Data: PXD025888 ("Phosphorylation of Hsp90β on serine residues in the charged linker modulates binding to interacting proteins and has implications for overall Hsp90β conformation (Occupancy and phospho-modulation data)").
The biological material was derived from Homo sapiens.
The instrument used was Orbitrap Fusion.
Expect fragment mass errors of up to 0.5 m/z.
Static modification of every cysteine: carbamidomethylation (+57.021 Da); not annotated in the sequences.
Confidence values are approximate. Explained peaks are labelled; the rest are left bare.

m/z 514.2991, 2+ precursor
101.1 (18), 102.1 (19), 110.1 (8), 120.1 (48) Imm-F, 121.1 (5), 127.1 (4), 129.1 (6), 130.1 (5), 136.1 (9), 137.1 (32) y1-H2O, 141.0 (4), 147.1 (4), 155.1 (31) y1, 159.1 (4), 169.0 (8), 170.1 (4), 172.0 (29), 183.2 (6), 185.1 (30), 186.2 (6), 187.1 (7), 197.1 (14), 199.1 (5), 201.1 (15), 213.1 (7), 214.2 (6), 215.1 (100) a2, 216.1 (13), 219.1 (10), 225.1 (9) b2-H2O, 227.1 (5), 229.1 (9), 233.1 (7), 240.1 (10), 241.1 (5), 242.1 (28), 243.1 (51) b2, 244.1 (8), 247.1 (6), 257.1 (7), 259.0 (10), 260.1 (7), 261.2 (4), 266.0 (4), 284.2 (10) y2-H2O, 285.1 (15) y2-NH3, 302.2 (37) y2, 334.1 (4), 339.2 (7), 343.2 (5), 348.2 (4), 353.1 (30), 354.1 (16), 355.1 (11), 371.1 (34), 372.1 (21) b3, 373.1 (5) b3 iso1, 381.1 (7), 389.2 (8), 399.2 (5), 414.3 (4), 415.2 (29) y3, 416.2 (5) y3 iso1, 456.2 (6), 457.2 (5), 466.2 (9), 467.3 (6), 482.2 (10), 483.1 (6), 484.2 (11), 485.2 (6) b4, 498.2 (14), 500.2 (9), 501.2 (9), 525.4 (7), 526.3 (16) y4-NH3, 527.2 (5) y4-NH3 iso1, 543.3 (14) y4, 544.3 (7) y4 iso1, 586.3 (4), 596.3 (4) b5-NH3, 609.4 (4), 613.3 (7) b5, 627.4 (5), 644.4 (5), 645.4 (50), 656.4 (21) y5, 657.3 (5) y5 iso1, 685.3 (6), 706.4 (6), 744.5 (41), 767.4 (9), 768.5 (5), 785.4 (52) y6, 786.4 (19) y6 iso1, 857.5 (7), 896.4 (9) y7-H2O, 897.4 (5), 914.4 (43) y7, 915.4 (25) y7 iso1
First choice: LEELQLFK[Label:13C(6)15N(2)]
Match confidence: near certain
Modified residues: a heavy SILAC label on K8; Precursor neutral mass: 1026.584 Da